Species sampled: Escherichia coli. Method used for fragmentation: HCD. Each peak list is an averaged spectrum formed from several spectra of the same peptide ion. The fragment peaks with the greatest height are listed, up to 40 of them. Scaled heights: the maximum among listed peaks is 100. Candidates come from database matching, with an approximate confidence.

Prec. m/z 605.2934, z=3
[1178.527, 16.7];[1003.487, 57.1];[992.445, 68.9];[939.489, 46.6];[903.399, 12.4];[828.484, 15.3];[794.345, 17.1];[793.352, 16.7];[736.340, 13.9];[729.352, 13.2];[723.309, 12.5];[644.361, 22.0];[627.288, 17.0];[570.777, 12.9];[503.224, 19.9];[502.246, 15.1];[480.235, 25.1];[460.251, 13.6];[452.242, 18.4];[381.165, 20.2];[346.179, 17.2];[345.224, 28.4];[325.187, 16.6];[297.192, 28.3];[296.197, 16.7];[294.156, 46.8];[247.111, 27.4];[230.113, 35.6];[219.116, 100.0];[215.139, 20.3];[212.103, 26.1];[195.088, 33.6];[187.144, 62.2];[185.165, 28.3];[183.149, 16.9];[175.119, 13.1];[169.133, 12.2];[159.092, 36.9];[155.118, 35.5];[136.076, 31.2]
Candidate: GATIVGHWPTAGYHFEA
How sure: 99%
Formula: C85H116N22O23
Theoretical neutral mass: 1812.8584 Da
Cleavages seen: 7 of 16
Source protein: Flavodoxin 1 (fldA, P61949)
Residues: 113-129
Residues the ladder does not order: G1-T3, V5-H7, P9-T10, G12-Y13, H14-A17
Assigned peaks:
- 136.08: immonium Y
- 159.09: immonium W
- 212.10: b3-H2O
- 230.11: b3
- 294.16: internal-VGH
- 325.19: b4-H2O
- 381.17: internal-GHW
- 480.24: internal-VGHW
- 503.22: y4
- 627.29: internal-PTAGYH
- 723.31: y6
- 736.34: y13++
- 794.35: y7
- 992.45: y9
- 1178.53: y10